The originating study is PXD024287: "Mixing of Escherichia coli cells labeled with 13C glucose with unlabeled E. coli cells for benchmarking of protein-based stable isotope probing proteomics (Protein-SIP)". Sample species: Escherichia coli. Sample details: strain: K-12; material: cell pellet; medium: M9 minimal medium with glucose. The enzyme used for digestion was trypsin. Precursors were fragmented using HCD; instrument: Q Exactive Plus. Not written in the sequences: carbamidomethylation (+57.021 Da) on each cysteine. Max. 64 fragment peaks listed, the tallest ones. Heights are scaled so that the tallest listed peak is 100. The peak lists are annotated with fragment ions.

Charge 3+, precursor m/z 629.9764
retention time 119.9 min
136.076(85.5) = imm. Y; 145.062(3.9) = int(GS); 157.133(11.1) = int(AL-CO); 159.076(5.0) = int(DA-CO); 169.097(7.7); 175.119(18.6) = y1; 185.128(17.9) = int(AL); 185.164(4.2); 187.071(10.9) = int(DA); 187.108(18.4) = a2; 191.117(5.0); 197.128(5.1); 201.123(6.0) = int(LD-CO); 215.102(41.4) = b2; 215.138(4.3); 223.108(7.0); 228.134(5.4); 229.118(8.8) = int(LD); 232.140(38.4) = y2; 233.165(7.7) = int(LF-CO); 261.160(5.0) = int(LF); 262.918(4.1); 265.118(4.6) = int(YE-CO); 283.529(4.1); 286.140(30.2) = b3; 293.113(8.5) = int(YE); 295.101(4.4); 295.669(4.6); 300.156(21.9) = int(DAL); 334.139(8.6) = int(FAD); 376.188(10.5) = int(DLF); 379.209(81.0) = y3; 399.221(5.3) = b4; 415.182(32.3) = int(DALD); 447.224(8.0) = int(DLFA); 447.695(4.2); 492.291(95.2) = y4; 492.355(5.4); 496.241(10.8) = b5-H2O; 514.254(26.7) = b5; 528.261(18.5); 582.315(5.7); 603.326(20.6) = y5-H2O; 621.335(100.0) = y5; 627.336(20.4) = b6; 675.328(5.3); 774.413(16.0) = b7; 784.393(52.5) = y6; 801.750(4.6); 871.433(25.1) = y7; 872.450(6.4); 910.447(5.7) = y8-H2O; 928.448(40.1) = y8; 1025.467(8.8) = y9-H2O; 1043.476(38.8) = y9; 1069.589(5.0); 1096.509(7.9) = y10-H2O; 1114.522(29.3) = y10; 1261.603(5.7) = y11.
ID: VDALDLFADGSYELFGR
Chance of being right: 0.99
PTMs: none | Chemical formula: C86H126N20O28 | Calculated mass: 1886.9050 Da | Matched intensity: 90% | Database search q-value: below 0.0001 | Source protein: Hydroxamate siderophore receptor FhuE (fhuE, P16869) | Organism: Escherichia coli